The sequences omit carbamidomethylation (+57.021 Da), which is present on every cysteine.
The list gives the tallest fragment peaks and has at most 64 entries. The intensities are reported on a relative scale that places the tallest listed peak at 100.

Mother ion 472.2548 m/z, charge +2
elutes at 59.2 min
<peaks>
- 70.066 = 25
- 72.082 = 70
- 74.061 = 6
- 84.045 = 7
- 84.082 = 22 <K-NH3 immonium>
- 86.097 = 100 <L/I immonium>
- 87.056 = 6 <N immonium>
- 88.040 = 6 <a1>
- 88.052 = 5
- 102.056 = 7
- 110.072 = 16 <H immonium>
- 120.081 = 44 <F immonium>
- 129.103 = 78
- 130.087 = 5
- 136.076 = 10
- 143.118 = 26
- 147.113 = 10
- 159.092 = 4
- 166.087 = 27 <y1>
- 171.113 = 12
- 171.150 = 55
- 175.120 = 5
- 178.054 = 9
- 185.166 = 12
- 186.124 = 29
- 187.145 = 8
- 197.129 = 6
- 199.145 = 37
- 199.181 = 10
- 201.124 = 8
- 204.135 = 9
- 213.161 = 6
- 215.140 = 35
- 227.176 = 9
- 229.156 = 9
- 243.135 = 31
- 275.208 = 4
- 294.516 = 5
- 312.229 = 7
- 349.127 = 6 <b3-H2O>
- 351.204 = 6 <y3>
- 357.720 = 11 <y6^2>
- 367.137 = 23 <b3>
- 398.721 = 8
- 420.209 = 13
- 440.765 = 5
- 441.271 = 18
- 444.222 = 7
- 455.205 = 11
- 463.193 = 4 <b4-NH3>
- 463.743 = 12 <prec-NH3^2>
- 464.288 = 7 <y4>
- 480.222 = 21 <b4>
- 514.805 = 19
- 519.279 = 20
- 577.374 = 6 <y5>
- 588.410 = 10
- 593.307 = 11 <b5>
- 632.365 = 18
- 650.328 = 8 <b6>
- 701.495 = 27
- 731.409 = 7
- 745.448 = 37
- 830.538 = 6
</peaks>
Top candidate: DNHLLGKF
How sure: good
Competing matches: none found
Modified residues: none | Chemical formula: C43H66N12O12 | Calculated mass: 942.4923 Da | Precursor error: +2.9 ppm | Explained intensity: 30% | Neutral mass: 942.495 Da | Specificity: one end was not made by the enzyme

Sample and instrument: The peptides result from digestion with trypsin. Precursors were fragmented using HCD; instrument: Q Exactive.